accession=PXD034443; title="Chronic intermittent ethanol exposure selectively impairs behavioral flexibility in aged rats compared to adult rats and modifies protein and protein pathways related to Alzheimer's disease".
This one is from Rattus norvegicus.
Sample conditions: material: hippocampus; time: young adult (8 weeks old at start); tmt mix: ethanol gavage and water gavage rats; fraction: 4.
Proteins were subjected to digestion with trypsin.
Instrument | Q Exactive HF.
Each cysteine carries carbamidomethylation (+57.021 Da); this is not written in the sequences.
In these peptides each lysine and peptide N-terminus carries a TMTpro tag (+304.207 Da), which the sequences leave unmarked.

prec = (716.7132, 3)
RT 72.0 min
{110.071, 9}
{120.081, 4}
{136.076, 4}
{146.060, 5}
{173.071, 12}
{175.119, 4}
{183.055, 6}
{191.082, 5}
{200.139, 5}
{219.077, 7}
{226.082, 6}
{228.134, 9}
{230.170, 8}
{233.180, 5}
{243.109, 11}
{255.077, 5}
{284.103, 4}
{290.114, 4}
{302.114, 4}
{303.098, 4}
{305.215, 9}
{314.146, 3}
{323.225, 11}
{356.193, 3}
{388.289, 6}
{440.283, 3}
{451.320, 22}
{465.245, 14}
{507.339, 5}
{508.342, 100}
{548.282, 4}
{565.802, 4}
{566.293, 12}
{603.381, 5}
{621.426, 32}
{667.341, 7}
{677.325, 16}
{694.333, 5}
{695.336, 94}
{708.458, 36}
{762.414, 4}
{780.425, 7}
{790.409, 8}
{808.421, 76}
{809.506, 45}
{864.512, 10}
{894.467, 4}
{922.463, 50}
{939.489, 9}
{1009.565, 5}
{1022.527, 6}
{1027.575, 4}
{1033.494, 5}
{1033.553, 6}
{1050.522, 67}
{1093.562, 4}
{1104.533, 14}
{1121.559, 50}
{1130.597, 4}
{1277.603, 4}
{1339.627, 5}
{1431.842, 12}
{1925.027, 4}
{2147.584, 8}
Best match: CTELNQAW[Dioxidation]TSLGK
Probability: 90%
PTMs: dioxidation on W8
Explained intensity: 79%
Cleavages seen: 12 of 12
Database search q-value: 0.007
Measured neutral mass: 2147.118 Da
Assigned peaks: [(451.320, "y1+ +K"), (508.342, "y2+ +G"), (621.426, "y3+ +L"), (708.458, "y4+ +S"), (809.506, "y5+ +T"), (1027.575, "y6+ +W[Dioxidation]"), (465.245, "b1+ +C"), (566.293, "b2+ +T"), (695.336, "b3+ +E"), (808.421, "b4+ +L"), (922.463, "b5+ +N"), (1050.522, "b6+ +Q"), (1121.559, "b7+ +A"), (1339.627, "b8+ +W[Dioxidation]"), (1009.565, "y6-H2O+"), (548.282, "b2-H2O+"), (677.325, "b3-H2O+"), (790.409, "b4-H2O+"), (1033.494, "b6-NH3+"), (1104.533, "b7-NH3+"), (667.341, "a3+"), (780.425, "a4+"), (894.467, "a5+"), (1022.527, "a6+"), (1093.562, "a7+"), (200.139, "internal LN-CO"), (228.134, "internal LN"), (243.109, "internal NQ"), (290.114, "internal AW[Dioxidation]"), (314.146, "internal NQA"), (356.193, "internal LNQ"), (305.215, "cleaved tag")]